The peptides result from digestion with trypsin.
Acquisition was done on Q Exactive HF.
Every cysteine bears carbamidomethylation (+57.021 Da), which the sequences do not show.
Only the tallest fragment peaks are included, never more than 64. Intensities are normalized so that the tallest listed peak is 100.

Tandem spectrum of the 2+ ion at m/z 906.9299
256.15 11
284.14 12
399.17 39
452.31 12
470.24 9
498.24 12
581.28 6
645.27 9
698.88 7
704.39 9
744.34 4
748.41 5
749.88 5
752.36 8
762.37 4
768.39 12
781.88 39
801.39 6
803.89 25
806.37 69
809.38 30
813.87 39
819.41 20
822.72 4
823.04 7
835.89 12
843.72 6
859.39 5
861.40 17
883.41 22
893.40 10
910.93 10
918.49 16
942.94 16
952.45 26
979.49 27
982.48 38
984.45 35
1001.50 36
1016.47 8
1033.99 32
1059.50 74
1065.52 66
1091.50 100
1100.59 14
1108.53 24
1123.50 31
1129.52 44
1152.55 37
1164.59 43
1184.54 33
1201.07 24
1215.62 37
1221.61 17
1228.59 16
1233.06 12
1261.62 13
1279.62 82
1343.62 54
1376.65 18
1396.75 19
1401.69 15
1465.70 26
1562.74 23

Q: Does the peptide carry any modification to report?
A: Yes. Modification(s): oxidation on M7 and oxidation on M10.

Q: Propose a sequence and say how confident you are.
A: {"SVPWDVM[Oxidation]VDM[Oxidation]FLWR": "99%"}

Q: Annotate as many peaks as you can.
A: 768.39 y5, 883.41 y6, 982.48 y7, 1129.52 y8, 1228.59 y9, 1343.62 y10, 813.87 y12^2, 470.24 b4, 704.39 y5-64, 819.41 y6-64, 918.49 y7-64, 1065.52 y8-64, 1164.59 y9-64, 1279.62 y10-64, 1465.70 y11-64, 781.88 y12-64^2
Likely co-fragmented peptide: KPLLPYTPGSDVAGVIEAVGDNASAFK (3+, m/z 906.15): 752.36 y7, 809.38 y8, 979.49 y10, 1108.53 y11, 1221.61 y12, 1396.75 b14